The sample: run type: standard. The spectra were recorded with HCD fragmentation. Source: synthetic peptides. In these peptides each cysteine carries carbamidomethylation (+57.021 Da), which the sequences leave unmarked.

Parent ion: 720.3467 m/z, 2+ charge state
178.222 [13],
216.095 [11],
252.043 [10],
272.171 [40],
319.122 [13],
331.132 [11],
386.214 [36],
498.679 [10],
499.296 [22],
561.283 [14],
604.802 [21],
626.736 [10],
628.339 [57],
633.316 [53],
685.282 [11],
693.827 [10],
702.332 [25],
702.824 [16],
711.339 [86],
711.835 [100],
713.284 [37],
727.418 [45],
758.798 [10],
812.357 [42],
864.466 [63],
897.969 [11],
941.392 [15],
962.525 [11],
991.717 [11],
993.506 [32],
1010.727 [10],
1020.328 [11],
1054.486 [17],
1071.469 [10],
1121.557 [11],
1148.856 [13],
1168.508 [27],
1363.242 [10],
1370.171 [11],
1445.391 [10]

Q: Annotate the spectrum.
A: 216.095 is int SQ; 272.171 is y2; 319.122 is b4; 386.214 is y3; 499.296 is y4; 561.283 is y9++; 604.802 is y10++; 628.339 is y5; 633.316 is y11++; 711.339 is prec-H2O++; 711.835 is prec-NH3++; 713.284 is b7; 727.418 is y6; 812.357 is b8; 864.466 is y7; 941.392 is b9; 993.506 is y8; 1054.486 is b10; 1121.557 is y9; 1168.508 is b11

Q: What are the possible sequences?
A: SSGSQEHVELNPR
ID confidence: 0.99